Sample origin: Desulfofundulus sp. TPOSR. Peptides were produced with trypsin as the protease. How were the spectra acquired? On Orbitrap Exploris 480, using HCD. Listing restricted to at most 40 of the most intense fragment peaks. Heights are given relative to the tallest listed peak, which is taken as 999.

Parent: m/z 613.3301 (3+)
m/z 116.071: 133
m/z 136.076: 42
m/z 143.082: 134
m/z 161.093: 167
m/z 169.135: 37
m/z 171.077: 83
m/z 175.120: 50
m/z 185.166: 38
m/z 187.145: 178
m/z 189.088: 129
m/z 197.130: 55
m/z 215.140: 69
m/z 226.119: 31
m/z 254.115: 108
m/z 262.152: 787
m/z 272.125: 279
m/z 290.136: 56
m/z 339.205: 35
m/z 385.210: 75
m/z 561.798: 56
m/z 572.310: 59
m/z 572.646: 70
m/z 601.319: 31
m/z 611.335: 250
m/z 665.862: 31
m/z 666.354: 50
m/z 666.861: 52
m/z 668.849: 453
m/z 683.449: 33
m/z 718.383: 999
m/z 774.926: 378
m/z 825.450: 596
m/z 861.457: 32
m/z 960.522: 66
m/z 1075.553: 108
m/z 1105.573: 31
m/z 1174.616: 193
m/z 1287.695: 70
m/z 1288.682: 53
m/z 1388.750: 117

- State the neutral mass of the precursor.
  1836.968 Da, found by subtracting 1.00728 from the m/z and multiplying the difference by 3.

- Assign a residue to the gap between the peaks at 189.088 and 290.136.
  Gap 101.048: threonine (T), residue mass 101.048.

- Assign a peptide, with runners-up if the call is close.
  STTIVDVYAREILDSR (prob. 99%)

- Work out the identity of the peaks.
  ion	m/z
y1	175.120
y2	262.152
y9^2+	561.798
y10^2+	611.335
y11^2+	668.849
y12^2+	718.383
y13^2+	774.926
y14^2+	825.450
b2	189.088
b3	290.136
y9-17	1105.573
b2-18	171.077
b3-18	272.125
b4-18	385.210
b12-18^2+	665.862
b12-17^2+	666.354
a2	161.093
internal TI-28	187.145
internal TI-18	197.130
internal TI	215.140
Imm-Y	136.076
b12-17^2+ iso1	666.861

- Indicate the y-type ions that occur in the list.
  y1, y2, y9, y10, y11, y12, y13 and y14.